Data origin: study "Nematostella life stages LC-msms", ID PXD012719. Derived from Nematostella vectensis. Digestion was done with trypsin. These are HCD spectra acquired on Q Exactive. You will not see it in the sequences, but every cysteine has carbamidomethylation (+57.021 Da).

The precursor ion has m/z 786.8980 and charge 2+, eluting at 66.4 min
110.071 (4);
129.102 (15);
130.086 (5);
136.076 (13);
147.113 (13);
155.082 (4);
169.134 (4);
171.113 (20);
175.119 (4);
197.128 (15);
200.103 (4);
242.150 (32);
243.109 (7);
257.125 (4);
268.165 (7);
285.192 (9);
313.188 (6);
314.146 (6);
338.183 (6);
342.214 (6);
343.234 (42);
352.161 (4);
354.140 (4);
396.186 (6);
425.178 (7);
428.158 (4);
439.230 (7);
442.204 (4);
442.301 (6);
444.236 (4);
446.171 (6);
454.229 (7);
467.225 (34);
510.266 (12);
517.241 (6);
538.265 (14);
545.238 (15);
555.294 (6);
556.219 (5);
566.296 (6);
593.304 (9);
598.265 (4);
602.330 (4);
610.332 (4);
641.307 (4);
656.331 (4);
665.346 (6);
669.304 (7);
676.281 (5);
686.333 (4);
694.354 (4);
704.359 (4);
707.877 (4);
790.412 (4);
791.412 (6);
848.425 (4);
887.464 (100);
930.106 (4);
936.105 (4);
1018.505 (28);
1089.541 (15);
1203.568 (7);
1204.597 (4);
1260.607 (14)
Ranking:
* LGAAGNAMPTSCVPVK (confidence 0.99)
Modified residues: only the fixed ones; Molecular formula: C66H113N19O21S2; Precursor error: +0.9 ppm; Matched intensity: 70%; Bond coverage: 11 of 15; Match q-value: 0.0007; Specificity: one end was not made by the enzyme; Order not shown by the fragments: L1-G2, G5-N6, T10-S11, P14-V15
Matched peaks:
ion	m/z
y1-H2O	129.10
y1-NH3	130.09
y1	147.11
VP-CO internal	169.13
b2	171.11
VP internal	197.13
GAA internal	200.10
b3	242.15
AGN internal	243.11
GAAG internal	257.13
a4	285.19
b4	313.19
AAGN internal	314.15
y3	343.23
y4	442.30
y8 2+	444.24
PTSC internal	446.17
b6-NH3	467.23
b7-NH3	538.27
PTSCV internal	545.24
b7	555.29
y5	602.33
b8-NH3	669.30
b8	686.33
y7	790.41
y8	887.46
y9	1018.51
y10	1089.54
y12	1260.61